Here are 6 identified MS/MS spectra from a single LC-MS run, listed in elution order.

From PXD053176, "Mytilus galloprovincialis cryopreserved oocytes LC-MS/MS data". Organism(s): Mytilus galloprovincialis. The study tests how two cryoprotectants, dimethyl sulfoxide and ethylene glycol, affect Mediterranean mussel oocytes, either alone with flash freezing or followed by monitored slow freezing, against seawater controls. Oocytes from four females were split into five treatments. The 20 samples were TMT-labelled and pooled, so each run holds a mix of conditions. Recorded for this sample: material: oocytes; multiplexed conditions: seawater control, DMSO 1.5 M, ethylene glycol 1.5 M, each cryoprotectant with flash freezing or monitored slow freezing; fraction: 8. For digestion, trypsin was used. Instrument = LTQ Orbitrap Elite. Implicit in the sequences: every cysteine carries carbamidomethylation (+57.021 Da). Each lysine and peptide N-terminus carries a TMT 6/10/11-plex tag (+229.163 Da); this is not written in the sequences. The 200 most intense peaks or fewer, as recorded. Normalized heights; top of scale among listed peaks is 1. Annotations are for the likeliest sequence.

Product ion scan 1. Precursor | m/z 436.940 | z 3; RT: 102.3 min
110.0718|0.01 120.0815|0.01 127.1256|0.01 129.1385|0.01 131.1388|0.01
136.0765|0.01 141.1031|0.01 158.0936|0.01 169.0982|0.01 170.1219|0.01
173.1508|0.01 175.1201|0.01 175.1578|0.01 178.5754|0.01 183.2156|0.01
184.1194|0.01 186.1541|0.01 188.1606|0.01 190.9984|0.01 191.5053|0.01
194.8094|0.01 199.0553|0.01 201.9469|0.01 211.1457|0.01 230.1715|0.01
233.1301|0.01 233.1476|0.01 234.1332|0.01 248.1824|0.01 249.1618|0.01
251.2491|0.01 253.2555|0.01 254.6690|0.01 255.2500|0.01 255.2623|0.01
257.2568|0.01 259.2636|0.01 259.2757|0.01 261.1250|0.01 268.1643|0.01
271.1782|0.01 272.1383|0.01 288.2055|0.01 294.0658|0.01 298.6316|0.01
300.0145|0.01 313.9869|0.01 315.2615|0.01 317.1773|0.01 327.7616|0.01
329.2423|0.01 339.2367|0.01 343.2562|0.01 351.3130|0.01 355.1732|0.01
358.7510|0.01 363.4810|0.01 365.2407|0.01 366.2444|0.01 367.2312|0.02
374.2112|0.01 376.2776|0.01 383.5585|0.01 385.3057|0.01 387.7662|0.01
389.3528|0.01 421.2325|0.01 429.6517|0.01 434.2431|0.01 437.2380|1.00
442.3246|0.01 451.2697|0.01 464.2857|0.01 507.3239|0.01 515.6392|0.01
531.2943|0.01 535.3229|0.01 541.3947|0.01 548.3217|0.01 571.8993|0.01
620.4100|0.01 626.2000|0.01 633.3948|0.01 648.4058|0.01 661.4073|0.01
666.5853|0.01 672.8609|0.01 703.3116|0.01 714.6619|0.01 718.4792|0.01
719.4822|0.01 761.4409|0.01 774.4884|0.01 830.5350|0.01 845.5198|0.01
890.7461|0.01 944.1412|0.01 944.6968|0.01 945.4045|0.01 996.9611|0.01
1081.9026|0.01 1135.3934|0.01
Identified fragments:
y1: 175.1201
y2: 288.2055
y3: 451.2697
y4: 548.3217
y5: 661.4073
y6: 774.4884
b1: 367.2312
b1(2+): 184.1194
b2: 464.2857
b3: 535.3229
b3(2+): 268.1643
b4: 648.4058
y1-17: 158.0936
y2-17: 271.1782
y3-17: 434.2431
y4-17: 531.2943
a1: 339.2367
a3: 507.3239
a4: 620.4100
internal PA-28: 141.1031
internal PA: 169.0982
internal LP: 211.1457
internal PY-28: 233.1301
internal PY: 261.1250
internal LPY: 374.2112
H immonium: 110.0718
Y immonium: 136.0765
intact tag: 230.1715
tag reporter: 127.1256
tag reporter: 129.1385
tag reporter: 131.1388
internal PY-28 isotope: 234.1332
Likeliest peptide: HPAILPYLR
Confidence: confident, 99%
Matched intensity: 7%
Bonds covered: 8 of 8

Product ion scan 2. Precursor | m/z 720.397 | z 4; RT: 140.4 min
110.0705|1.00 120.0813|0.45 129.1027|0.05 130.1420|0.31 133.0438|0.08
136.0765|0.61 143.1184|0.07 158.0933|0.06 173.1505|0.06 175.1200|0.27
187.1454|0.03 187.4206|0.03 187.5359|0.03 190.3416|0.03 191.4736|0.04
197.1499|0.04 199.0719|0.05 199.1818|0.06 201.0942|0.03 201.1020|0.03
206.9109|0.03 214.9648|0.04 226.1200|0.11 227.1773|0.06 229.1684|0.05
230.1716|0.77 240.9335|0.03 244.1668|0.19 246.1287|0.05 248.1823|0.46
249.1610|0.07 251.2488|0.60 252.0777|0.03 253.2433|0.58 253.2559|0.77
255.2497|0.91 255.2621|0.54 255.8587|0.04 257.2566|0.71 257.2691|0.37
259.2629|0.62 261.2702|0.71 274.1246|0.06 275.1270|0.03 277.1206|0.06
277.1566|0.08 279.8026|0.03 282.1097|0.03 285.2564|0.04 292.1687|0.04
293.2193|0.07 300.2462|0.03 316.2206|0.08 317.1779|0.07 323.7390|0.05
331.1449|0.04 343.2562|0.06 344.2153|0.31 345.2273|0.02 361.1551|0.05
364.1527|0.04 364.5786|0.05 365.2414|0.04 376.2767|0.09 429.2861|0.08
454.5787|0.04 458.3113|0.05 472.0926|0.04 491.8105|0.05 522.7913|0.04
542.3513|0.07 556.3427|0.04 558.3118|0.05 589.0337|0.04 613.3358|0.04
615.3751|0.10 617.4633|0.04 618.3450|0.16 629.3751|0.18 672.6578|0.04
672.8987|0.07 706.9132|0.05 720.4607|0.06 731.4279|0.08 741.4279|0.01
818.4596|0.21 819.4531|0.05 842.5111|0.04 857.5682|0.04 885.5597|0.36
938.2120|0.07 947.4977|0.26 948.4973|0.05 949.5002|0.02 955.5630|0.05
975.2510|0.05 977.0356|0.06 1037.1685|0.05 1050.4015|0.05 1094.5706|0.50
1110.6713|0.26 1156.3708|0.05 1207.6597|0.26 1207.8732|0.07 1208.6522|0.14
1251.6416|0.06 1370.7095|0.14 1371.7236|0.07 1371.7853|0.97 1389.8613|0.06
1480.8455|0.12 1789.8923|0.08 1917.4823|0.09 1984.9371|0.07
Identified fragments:
y1: 175.1200
y3: 345.2273
y4: 458.3113
y5: 618.3450
y6: 731.4279
y7: 818.4596
y8: 947.4977
y9: 1094.5706
y10: 1207.6597
y11: 1370.7095
b1: 344.2153
b4: 885.5597
b5(2+): 491.8105
b6: 1110.6713
b7(2+): 629.3751
b8: 1371.7853
y1-17: 158.0933
a1: 316.2206
a4: 857.5682
internal CIG: 331.1449
internal SLC: 361.1551
internal FES: 364.1527
internal PSK: 542.3513
H immonium: 110.0705
F immonium: 120.0813
C(cam) immonium: 133.0438
Y immonium: 136.0765
intact tag: 230.1716
tag reporter: 130.1420
y8 isotope: 948.4973
y8 2nd isotope: 949.5002
y11 isotope: 1371.7236
Likeliest peptide: NPSKPQFNHYLFESLCIGIR
Confidence: confident, 99%
Matched intensity: 43%
Bonds covered: 16 of 19

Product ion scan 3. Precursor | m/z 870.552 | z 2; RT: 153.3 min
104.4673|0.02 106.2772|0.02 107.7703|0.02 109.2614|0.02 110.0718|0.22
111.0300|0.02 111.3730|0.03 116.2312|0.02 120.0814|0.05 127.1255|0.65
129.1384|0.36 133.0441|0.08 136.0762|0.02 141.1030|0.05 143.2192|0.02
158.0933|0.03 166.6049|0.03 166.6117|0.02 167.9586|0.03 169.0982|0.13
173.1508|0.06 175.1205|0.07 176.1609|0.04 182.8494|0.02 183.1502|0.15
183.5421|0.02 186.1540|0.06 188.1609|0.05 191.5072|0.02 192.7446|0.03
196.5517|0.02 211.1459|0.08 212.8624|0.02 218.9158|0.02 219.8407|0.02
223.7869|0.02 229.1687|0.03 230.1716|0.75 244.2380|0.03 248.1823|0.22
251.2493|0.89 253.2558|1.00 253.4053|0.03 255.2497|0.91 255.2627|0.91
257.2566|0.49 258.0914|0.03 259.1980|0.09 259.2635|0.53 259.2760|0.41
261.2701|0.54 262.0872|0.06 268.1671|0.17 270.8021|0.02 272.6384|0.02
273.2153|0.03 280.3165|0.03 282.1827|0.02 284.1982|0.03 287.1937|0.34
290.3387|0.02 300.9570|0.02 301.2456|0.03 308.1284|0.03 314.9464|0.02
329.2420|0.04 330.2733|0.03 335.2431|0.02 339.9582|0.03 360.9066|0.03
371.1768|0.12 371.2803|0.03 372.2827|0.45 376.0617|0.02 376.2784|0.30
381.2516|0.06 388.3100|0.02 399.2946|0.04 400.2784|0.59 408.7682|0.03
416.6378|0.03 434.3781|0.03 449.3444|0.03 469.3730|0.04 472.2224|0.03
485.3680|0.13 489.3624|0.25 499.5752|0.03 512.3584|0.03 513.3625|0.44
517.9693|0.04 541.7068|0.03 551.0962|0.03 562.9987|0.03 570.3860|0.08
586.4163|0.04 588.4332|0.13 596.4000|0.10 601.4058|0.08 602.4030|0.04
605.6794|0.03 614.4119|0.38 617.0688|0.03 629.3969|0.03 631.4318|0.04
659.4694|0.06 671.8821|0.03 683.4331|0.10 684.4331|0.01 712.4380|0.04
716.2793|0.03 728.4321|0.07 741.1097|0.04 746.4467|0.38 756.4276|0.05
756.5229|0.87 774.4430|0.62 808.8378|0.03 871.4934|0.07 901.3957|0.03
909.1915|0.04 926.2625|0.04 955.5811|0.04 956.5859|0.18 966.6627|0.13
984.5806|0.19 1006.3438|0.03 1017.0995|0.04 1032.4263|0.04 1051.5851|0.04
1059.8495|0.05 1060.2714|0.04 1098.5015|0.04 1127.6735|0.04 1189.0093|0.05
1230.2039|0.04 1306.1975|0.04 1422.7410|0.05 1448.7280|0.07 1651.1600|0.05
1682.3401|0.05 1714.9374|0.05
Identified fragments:
y1: 376.2784
y2: 489.3624
y3: 588.4332
y4: 659.4694
y5: 756.5229
y7: 966.6627
b1: 287.1937
b2: 400.2784
b3: 513.3625
b4: 614.4119
b5: 774.4430
b7: 984.5806
b4-18: 596.4000
b5-18: 756.4276
a1: 259.1980
a2: 372.2827
a3: 485.3680
a4: 586.4163
a5: 746.4467
a7: 956.5859
internal PAV: 268.1671
internal IPA: 282.1827
internal AVL: 284.1982
internal CPI: 371.1768
internal IPAV: 381.2516
internal LTCP: 472.2224
C(cam) immonium: 133.0441
intact tag: 230.1716
tag reporter: 127.1255
tag reporter: 129.1384
Likeliest peptide: GILTCPIPAVLK
Confidence: confident, 99%
Matched intensity: 44%
Bonds covered: 10 of 11

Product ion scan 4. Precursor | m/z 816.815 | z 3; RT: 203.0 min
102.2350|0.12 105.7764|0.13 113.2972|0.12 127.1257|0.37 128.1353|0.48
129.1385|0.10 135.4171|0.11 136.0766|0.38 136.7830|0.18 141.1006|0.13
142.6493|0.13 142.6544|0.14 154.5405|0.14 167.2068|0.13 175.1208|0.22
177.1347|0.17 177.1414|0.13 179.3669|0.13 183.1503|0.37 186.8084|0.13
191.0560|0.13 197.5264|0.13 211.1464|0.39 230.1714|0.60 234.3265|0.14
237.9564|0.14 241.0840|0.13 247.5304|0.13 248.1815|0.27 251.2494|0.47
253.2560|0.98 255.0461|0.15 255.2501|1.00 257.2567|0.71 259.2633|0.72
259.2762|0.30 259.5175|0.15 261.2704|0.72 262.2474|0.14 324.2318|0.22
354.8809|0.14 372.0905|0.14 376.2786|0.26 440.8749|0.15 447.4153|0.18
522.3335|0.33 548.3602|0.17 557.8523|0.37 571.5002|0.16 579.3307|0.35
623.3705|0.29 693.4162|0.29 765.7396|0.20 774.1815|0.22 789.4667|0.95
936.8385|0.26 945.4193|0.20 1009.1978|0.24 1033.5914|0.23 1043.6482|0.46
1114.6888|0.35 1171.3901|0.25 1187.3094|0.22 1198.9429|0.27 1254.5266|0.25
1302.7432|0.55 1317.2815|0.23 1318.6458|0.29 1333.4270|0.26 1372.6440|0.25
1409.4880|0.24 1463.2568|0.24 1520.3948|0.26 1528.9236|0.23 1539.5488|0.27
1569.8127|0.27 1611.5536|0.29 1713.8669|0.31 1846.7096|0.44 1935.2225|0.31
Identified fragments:
y1: 175.1208
y4: 579.3307
y6: 789.4667
y8: 1033.5914
b5: 1043.6482
b5(2+): 522.3335
b6: 1114.6888
b6(2+): 557.8523
b7(2+): 623.3705
b8: 1302.7432
internal LPL: 324.2318
Y immonium: 136.0766
intact tag: 230.1714
tag reporter: 127.1257
tag reporter: 128.1353
tag reporter: 129.1385
Likeliest peptide: KILDDAMGIMLPLIYQR
Confidence: confident, 99%
Matched intensity: 27%
Bonds covered: 8 of 16

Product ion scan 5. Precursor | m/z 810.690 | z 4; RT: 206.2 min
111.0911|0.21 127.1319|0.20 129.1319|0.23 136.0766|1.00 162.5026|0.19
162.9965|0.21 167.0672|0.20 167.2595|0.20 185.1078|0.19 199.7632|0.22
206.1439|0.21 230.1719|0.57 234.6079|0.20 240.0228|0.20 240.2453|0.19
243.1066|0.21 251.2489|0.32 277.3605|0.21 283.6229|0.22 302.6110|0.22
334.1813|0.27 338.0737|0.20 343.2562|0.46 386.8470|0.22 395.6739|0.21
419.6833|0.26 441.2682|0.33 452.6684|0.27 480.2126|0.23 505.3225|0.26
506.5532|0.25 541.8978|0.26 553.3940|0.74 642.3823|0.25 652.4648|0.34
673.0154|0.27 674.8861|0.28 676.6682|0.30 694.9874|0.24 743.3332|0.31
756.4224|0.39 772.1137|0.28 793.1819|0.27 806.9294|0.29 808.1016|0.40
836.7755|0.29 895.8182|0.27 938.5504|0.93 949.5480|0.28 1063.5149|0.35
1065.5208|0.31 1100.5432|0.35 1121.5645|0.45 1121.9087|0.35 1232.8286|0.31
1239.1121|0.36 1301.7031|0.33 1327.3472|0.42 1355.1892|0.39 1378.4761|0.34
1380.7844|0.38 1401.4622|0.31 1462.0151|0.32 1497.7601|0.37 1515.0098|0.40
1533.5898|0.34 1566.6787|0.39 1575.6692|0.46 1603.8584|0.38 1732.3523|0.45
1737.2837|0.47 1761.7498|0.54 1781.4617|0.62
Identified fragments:
y2: 505.3225
y3: 642.3823
y4: 756.4224
y7: 1121.5645
b1: 343.2562
b3: 553.3940
b4: 652.4648
b7: 938.5504
Y immonium: 136.0766
intact tag: 230.1719
tag reporter: 127.1319
tag reporter: 129.1319
Likeliest peptide: LPLVNDGYAVQSTAYALLAYMNHEK
Confidence: probable, 90%
Matched intensity: 24%
Bonds covered: 8 of 24

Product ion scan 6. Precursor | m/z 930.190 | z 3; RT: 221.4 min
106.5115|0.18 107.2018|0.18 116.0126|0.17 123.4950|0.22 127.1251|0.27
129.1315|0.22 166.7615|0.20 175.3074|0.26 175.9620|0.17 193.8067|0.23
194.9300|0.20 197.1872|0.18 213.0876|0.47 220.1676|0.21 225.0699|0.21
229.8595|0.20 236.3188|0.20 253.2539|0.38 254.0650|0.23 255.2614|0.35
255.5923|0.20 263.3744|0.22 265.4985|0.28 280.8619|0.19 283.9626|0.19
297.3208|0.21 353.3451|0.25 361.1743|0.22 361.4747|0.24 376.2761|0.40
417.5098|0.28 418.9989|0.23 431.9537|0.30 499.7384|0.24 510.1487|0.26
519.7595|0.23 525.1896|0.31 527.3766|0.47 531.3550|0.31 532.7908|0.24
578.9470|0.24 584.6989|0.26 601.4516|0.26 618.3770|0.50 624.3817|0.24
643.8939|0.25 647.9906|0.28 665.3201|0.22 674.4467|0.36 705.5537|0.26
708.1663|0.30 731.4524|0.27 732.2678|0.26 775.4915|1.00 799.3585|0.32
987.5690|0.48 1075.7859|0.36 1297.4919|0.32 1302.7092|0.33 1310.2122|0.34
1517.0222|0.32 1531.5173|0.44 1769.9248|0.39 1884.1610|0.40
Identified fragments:
y1: 376.2761
y3: 618.3770
y4: 731.4524
b3: 527.3766
b4: 674.4467
b5: 775.4915
b7: 987.5690
b10: 1302.7092
tag reporter: 127.1251
tag reporter: 129.1315
Likeliest peptide: AIIFTPDLSDALADVASQIQNK
Confidence: probable, 90%
Matched intensity: 23%
Bonds covered: 8 of 21